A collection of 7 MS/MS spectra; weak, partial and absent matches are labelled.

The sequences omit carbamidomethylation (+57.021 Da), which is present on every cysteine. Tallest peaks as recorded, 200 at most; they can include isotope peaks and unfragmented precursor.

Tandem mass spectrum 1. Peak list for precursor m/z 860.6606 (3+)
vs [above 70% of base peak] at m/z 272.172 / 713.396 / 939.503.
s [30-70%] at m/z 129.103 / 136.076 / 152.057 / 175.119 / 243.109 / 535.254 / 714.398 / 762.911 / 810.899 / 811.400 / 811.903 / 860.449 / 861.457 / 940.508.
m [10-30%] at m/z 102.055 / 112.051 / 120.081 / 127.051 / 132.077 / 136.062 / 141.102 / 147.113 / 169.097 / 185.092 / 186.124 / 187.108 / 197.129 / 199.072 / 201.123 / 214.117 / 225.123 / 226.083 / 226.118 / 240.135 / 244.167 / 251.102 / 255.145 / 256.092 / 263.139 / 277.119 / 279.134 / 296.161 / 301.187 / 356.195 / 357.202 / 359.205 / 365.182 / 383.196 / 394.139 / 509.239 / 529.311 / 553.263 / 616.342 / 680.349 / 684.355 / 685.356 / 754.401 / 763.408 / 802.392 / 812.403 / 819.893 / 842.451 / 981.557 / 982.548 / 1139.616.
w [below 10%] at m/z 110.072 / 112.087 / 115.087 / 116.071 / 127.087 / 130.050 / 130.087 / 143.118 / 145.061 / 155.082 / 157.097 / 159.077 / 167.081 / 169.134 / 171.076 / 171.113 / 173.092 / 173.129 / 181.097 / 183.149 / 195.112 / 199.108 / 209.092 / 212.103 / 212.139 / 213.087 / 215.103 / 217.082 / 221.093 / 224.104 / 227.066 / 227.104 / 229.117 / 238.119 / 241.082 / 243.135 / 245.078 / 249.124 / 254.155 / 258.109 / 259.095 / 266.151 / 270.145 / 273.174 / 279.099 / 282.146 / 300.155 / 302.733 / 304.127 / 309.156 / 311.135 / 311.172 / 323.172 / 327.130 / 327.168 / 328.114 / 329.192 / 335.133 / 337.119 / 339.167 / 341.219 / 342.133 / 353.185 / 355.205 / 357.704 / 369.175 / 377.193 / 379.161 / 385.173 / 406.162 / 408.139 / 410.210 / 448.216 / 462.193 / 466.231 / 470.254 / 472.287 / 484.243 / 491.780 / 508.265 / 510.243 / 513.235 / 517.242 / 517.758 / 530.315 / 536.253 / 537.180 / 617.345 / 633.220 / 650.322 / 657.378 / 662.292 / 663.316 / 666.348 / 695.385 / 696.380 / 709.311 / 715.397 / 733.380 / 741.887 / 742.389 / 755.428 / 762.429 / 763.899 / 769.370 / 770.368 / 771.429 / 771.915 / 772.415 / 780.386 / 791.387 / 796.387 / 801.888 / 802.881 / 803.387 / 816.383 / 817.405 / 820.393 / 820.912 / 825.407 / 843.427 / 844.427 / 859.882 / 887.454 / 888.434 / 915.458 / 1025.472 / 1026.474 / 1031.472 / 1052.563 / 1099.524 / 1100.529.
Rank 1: GS[Phospho]EYDGSEYGSES[Phospho]DLEPSGLSPR isolated at M+2, 20%; GSEYDGSEYGS[Phospho]ES[Phospho]DLEPSGLSPR isolated at M+2, 15%; GSEYDGS[Phospho]EYGSES[Phospho]DLEPSGLSPR isolated at M+2, 15%; GS[Phospho]EYDGSEYGS[Phospho]ESDLEPSGLSPR isolated at M+2, 5%
Assignments (top candidate):
102.055: imm(E)
112.087: imm(R-NH3)
127.051: b2-H3PO4
136.076: imm(Y)
175.119: y1
255.145: y2-NH3
256.092: b3-H3PO4
272.172: y2
273.174: y2 13C
357.202: y7^2
357.704: y7^2 13C
359.205: y3
408.139: int. EYD
472.287: y4
529.311: y5
530.315: y5 13C
616.342: y6
617.345: y6 13C
695.385: y7-H2O
713.396: y7
714.398: y7 13C
715.397: y7 13C2
825.407: y8-NH3

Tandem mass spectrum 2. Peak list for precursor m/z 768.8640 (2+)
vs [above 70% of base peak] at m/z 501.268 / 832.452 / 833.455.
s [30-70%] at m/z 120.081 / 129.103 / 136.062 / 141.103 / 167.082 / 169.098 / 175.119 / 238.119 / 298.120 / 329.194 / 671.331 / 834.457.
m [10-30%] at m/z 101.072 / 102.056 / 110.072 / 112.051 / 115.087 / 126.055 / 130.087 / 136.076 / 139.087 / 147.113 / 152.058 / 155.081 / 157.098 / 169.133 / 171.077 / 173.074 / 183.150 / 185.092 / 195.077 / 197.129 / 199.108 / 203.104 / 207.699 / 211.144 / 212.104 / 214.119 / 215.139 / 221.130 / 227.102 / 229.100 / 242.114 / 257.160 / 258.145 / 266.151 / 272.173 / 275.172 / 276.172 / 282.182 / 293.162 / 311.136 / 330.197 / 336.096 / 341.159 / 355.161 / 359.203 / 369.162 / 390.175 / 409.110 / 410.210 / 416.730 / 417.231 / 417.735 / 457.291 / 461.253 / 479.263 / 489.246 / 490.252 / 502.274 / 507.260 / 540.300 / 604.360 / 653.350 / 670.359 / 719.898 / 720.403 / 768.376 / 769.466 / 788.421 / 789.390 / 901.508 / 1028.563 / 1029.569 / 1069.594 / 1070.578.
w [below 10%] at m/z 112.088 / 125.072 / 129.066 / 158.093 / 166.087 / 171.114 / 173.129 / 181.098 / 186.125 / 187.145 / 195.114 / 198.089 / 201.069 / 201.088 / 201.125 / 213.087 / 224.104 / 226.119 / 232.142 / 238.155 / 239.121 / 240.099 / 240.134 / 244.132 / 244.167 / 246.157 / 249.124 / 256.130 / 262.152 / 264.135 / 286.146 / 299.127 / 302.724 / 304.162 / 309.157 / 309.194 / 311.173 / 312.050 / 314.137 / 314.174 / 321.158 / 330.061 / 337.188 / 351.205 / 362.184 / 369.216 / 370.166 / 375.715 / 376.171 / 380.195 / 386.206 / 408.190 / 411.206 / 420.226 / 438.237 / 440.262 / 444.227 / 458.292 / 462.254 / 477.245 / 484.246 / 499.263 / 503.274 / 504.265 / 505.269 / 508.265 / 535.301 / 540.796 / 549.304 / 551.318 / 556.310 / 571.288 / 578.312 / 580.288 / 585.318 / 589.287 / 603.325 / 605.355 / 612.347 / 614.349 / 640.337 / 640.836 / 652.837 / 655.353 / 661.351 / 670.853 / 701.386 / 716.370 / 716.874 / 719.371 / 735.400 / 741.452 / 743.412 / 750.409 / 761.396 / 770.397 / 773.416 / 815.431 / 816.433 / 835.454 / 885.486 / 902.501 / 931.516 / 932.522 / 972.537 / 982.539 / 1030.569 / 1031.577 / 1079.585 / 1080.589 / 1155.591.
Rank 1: APS[Phospho]MPALSSLPEQK isolated at M+1, 99%
Modified residues: phosphorylation on S3 | Explained intensity: 21% | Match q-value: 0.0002
Assignments:
101.072: imm(Q)
102.056: imm(E)
129.103: y1-H2O
130.087: y1-NH3
141.103: a2
147.113: y1
169.098: b2
238.119: b3-H3PO4
239.121: b3-H3PO4 13C
257.160: y2-H2O
258.145: y2-NH3
275.172: y2
336.096: b3
369.162: b4-H3PO4
370.166: b4-H3PO4 13C
386.206: y3-H2O
484.246: y4-NH3
501.268: y4
502.274: y4 13C
503.274: y4 13C2
535.301: y10^2
614.349: y5
701.386: y6
719.371: prec-H3PO4^2
788.421: y7
901.508: y8
972.537: y9
1069.594: y10

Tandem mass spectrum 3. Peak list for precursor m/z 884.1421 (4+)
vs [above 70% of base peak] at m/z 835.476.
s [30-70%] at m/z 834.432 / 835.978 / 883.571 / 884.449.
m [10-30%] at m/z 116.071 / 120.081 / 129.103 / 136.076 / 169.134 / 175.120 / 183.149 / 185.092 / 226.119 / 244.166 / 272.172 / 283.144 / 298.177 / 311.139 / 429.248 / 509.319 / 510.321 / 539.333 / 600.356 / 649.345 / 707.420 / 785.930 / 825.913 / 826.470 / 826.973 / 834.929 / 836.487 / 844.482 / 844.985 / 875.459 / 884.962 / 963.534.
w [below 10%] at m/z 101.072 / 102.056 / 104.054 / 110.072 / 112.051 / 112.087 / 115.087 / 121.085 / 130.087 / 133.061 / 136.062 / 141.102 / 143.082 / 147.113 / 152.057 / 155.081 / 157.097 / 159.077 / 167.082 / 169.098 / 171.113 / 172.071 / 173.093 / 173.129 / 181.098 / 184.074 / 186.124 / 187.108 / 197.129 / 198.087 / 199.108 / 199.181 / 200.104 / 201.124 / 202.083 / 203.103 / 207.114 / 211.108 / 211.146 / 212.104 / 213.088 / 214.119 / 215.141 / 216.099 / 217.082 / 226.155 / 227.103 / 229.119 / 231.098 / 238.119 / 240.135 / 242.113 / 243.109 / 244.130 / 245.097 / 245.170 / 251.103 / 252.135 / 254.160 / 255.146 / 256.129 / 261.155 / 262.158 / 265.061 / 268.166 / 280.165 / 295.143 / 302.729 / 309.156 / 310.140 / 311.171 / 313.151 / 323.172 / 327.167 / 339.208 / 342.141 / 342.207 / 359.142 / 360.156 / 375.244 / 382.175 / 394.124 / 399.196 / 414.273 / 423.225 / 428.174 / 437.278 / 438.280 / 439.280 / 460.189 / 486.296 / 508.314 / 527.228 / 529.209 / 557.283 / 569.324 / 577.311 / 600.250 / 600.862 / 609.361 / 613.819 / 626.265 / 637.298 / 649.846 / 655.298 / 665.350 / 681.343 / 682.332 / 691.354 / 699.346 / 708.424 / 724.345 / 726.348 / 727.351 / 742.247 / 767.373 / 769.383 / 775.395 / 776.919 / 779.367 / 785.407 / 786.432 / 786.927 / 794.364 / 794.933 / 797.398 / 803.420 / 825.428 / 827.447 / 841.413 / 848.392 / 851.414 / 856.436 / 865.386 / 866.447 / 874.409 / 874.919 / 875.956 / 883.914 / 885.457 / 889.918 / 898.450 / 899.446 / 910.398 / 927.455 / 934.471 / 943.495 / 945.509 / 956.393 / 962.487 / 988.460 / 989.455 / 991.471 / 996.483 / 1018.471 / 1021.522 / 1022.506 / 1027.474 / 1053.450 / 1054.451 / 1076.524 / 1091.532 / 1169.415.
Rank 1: YFATTAAAQATGPLMGAATEAGNPVPSGGEPM[Oxidation]NTS[Phospho]P isolated at M+2, 40%; YFATTAAAQATGPLMGAATEAGNPVPSGGEPM[Oxidation]NT[Phospho]SP isolated at M+2, 10%
Assignments (top candidate):
101.072: imm(Q)
102.056: imm(E)
104.054: imm(M)
116.071: y1
120.081: imm(F)
121.085: imm(F) 13C
136.076: imm(Y)
185.092: y2-H3PO4
265.061: y2-H2O
283.144: a2
311.139: b2
382.175: b3
637.298: b6-H2O
726.348: b7
727.351: b7 13C
742.247: y6
779.367: b8-H2O
996.483: b10
1169.415: y11

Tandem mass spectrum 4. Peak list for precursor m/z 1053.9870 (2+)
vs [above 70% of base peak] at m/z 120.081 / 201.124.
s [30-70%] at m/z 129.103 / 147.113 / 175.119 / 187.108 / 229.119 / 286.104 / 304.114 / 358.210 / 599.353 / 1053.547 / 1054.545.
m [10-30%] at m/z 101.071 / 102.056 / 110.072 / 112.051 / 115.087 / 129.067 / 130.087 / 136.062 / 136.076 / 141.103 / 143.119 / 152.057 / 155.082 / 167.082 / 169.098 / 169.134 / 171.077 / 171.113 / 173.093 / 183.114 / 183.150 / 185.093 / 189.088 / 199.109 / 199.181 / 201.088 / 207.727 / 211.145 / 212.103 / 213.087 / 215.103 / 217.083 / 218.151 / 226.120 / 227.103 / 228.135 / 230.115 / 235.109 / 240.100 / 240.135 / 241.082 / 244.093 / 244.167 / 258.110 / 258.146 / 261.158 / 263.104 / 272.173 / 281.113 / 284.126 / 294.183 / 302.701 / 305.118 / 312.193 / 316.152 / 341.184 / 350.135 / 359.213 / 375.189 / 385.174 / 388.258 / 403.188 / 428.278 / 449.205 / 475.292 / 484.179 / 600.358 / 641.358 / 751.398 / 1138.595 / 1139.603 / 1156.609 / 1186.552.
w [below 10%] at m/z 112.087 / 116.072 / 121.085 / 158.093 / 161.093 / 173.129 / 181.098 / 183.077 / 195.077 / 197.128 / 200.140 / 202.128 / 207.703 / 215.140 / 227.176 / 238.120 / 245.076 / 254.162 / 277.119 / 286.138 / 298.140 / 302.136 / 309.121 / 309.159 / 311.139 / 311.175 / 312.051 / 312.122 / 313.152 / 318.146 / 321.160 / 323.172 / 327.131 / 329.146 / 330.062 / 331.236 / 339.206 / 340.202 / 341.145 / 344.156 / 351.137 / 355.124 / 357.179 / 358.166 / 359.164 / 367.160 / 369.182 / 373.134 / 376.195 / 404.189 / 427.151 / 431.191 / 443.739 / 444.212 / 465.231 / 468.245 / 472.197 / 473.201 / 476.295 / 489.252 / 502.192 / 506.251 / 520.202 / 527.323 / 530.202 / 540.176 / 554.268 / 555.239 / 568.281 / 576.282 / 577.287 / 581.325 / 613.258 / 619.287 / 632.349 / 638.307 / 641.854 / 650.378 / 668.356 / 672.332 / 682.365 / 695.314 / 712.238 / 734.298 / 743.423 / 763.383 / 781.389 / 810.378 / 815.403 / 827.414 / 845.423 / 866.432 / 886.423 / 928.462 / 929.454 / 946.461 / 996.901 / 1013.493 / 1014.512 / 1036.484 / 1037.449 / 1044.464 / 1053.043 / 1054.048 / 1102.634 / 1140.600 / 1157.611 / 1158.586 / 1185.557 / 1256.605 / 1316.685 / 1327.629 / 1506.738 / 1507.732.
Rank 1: TSDVSFDVPLTS[Phospho]SISMPNK isolated at M+2, 35%; TSDVSFDVPLTSS[Phospho]ISMPNK isolated at M+2, 35%; TSDVSFDVPLT[Phospho]SSISMPNK isolated at M+2, 20%
Assignments (top candidate):
120.081: imm(F)
121.085: imm(F) 13C
129.103: y1-H2O
130.087: y1-NH3
147.113: y1
161.093: a2
171.077: b2-H2O
189.088: b2
261.158: y2
284.126: int. SDV-H2O
286.104: b3-H2O
294.183: int. PLT-H2O
302.136: int. SDV
304.114: b3
305.118: b3 13C
312.193: int. PLT
340.202: y3-H2O
341.184: y3-NH3
350.135: int. SFD
351.137: int. SFD 13C
358.210: y3
359.213: y3 13C
375.189: a4
376.195: a4 13C
385.174: b4-H2O
403.188: b4
404.189: b4 13C
449.205: int. DVSF
472.197: b5-H2O
489.252: y4
576.282: y5
577.287: y5 13C
619.287: b6-H2O
672.332: y6-NH3
734.298: b7-H2O
845.423: y8-H3PO4
946.461: y9-H3PO4
1044.464: y9
1156.609: y11-H3PO4
1157.611: y11-H3PO4 13C

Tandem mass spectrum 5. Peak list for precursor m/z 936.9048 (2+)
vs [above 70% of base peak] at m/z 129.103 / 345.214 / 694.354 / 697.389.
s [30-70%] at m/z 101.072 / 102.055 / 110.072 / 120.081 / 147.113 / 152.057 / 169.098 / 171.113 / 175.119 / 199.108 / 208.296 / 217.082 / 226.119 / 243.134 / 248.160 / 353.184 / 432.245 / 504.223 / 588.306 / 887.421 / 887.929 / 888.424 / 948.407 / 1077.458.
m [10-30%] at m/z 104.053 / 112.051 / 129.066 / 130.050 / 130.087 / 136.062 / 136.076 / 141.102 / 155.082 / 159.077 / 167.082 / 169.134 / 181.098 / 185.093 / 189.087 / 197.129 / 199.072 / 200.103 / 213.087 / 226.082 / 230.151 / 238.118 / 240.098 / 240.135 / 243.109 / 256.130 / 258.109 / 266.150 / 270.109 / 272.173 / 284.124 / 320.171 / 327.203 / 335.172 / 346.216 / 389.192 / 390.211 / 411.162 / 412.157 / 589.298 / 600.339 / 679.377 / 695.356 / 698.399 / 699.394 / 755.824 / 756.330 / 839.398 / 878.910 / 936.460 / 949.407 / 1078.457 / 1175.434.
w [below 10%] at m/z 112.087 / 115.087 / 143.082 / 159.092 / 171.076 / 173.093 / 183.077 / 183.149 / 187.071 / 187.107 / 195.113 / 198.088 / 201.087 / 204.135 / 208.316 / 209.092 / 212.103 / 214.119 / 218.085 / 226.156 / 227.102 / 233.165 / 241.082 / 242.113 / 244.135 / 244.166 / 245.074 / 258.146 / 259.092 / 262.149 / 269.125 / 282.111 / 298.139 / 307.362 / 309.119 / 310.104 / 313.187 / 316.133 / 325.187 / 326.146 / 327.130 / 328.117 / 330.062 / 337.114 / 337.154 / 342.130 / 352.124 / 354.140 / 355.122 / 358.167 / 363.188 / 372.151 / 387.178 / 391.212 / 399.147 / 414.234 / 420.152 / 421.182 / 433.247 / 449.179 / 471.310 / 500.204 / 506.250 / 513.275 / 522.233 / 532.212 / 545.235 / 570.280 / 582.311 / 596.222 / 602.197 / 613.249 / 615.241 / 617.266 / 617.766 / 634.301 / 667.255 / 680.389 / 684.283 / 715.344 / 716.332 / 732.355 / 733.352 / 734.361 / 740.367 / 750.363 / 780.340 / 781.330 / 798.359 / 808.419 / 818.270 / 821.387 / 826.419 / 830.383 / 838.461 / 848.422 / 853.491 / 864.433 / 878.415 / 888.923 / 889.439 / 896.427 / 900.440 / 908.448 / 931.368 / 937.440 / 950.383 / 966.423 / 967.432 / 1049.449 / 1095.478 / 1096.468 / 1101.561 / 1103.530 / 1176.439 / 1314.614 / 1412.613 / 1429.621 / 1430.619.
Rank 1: RYSDS[Phospho]EIDEPPASPTK isolated at M+1, 50%; RYS[Phospho]DSEIDEPPASPTK isolated at M+1, 45%
Assignments (top candidate):
102.055: imm(E)
112.087: imm(R-NH3)
129.103: y1-H2O
130.087: y1-NH3
136.076: imm(Y)
147.113: y1
230.151: y2-H2O
238.118: int. PAS-H2O
248.160: y2
256.130: int. PAS
266.150: int. PPA
320.171: b2
327.203: y3-H2O
342.130: int. DEP
345.214: y3
346.216: y3 13C
353.184: int. PPAS
389.192: b3-H2O
414.234: y4-H2O
432.245: y4
433.247: y4 13C
504.223: b4-H2O
522.233: b4
600.339: y6
679.377: y7-H2O
697.389: y7
808.419: y8-H2O
818.270: b6
826.419: y8
887.421: prec-H3PO4^2
887.929: prec-H3PO4^2 13C
888.424: prec-H3PO4^2 13C2
888.923: prec-H3PO4^2 13C3
931.368: b7
948.407: b8-H3PO4
949.407: b8-H3PO4 13C
1077.458: b9-H3PO4
1078.457: b9-H3PO4 13C
1175.434: b9
1176.439: b9 13C
1429.621: b13-H3PO4
1430.619: b13-H3PO4 13C

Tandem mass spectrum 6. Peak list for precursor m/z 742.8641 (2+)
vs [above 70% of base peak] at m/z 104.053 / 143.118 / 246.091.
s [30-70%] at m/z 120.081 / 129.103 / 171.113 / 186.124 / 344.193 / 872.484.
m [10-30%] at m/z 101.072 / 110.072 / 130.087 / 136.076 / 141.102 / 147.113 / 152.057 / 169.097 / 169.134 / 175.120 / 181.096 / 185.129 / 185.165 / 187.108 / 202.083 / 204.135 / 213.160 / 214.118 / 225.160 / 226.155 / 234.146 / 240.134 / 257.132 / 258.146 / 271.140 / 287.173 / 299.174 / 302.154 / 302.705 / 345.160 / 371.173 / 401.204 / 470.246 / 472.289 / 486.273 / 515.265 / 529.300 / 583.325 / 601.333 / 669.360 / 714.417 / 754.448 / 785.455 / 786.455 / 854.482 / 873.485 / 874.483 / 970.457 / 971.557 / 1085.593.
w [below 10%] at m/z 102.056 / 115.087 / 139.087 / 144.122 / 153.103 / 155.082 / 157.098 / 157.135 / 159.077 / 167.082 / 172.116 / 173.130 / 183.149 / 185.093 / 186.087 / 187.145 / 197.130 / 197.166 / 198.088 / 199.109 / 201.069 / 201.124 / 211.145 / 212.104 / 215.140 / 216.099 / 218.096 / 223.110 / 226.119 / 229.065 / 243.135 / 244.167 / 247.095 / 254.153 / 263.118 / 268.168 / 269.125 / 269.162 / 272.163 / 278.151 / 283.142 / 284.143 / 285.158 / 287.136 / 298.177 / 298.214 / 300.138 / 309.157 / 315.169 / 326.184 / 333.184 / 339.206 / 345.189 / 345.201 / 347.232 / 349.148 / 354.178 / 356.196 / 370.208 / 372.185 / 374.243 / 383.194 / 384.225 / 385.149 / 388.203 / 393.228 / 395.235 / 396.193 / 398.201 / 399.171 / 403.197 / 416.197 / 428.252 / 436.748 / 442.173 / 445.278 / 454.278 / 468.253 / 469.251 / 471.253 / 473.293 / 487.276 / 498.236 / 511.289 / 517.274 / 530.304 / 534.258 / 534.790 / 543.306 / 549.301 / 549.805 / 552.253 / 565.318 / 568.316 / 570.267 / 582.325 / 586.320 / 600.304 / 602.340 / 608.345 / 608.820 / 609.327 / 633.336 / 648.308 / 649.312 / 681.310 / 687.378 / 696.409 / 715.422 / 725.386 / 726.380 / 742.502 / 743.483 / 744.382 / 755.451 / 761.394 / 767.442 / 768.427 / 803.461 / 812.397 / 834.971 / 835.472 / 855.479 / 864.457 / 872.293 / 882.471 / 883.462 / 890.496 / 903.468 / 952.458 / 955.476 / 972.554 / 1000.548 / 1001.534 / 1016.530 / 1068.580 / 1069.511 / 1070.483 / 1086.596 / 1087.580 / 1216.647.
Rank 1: GIMNVSALEKGT[Phospho]GK, 99%
Modified residues: phosphorylation on T12 | Explained intensity: 45% | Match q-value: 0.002
Assignments:
102.056: imm(E)
104.053: imm(M)
129.103: y1-H2O
130.087: y1-NH3
143.118: a2
144.122: a2 13C
147.113: y1
153.103: b2-H2O
171.113: b2
172.116: b2 13C
186.124: y2-H2O
187.108: y2-NH3
204.135: y2
240.134: int. VSA-H2O
258.146: int. VSA
272.163: int. SAL
287.173: y3-H3PO4
302.154: b3
315.169: int. EKG
344.193: y4-H3PO4
345.160: int. MNV
385.149: y3
388.203: a4
393.228: y8-H3PO4^2
399.171: b4-NH3
401.204: int. SALE
416.197: b4
428.252: int. LEKG
436.748: y9-H3PO4^2
442.173: y4
472.289: y5-H3PO4
473.293: y5-H3PO4 13C
498.236: b5-NH3
515.265: b5
543.306: y11-H3PO4^2
552.253: y5-H2O
570.267: y5
601.333: y6-H3PO4
602.340: y6-H3PO4 13C
608.820: y12-H3PO4^2
714.417: y7-H3PO4
715.422: y7-H3PO4 13C
785.455: y8-H3PO4
786.455: y8-H3PO4 13C
812.397: y7
872.484: y9-H3PO4
873.485: y9-H3PO4 13C
874.483: y9-H3PO4 13C2
952.458: y9-H2O
970.457: y9
971.557: y10-H3PO4
972.554: y10-H3PO4 13C
1085.593: y11-H3PO4
1086.596: y11-H3PO4 13C
1216.647: y12-H3PO4

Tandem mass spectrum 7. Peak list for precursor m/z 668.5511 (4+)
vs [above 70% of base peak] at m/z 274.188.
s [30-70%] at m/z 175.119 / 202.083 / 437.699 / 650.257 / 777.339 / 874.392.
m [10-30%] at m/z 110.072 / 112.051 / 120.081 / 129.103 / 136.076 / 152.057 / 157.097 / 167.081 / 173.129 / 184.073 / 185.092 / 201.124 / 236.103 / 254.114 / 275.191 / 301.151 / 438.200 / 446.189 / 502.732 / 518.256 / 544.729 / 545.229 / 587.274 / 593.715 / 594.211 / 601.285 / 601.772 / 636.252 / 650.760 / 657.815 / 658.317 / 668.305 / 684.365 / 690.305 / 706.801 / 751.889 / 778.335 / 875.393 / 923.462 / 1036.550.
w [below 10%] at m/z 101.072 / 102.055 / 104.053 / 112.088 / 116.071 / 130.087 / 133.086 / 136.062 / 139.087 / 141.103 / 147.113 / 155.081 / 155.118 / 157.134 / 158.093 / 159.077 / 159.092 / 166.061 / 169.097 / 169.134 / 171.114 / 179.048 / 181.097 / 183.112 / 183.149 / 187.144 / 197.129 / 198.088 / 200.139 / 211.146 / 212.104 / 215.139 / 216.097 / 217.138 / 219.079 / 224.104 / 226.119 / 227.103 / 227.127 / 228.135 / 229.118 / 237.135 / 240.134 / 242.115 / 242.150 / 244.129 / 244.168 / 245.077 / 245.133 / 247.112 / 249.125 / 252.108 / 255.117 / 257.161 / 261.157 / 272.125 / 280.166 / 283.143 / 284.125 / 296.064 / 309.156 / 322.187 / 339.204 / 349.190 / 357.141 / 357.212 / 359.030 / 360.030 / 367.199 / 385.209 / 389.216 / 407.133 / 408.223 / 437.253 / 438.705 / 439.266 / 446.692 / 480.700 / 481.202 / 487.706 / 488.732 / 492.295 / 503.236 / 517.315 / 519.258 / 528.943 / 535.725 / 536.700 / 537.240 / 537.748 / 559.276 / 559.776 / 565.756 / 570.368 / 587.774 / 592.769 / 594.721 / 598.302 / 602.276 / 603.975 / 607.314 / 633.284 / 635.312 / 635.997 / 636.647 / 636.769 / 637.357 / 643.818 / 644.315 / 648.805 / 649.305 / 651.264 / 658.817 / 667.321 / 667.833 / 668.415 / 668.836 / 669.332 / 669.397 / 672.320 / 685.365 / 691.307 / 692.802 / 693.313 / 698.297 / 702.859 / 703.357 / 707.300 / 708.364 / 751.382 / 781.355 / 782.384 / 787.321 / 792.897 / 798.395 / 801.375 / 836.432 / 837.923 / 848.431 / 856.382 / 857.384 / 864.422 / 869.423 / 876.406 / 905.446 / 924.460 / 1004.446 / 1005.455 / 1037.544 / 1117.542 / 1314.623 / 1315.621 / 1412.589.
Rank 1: AGS[Phospho]PGSHSSSHNLLPSSLPSGDEDVR isolated at M+1, 85%
Modified residues: phosphorylation on S3 | Explained intensity: 50% | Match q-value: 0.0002
Assignments:
101.072: a2
102.055: imm(E)
110.072: imm(H)
112.088: imm(R-NH3)
155.081: int. PG
157.097: int. PS-CO
158.093: y1-NH3
167.081: int. PS-H2O
173.129: int. SL-CO
175.119: y1
183.112: int. SL-H2O
183.149: int. LP-CO
185.092: int. PS
198.088: b3-H3PO4
200.139: int. NL-CO
201.124: int. SL
211.146: int. LP
224.104: int. PGS-H2O
228.135: int. NL
242.115: int. PGS
245.077: int. DE
252.108: int. HN
254.114: int. PSS-H2O
255.117: int. PSS-H2O 13C
257.161: y2-NH3
272.125: int. PSS
274.188: y2
275.191: y2 13C
296.064: b3
357.141: int. PSGD
385.209: int. LPSS
389.216: y3
437.699: y8^2
438.200: y8^2 13C
438.705: y8^2 13C2
487.706: b11-H3PO4^2
518.256: y4
519.258: y4 13C
536.700: b11^2
544.729: b12-H3PO4^2
545.229: b12-H3PO4^2 13C
593.715: b12^2
594.211: b12^2 13C
633.284: y5
650.257: b13^2
650.760: b13^2 13C
651.264: b13^2 13C2
657.815: b14-H3PO4^2
658.317: b14-H3PO4^2 13C
658.817: b14-H3PO4^2 13C2
668.305: prec^4
690.305: y6
691.307: y6 13C
698.297: b14-NH3^2
706.801: b14^2
707.300: b14^2 13C
777.339: y7
856.382: y8-H2O
857.384: y8-H2O 13C
874.392: y8
875.393: y8 13C
1314.623: b14-H3PO4
1315.621: b14-H3PO4 13C
1412.589: b14

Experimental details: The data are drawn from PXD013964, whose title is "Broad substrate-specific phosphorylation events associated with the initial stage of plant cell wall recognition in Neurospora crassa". The sample was prepared from Neurospora crassa. Protein digestion was performed with trypsin. MS instrument: Q Exactive.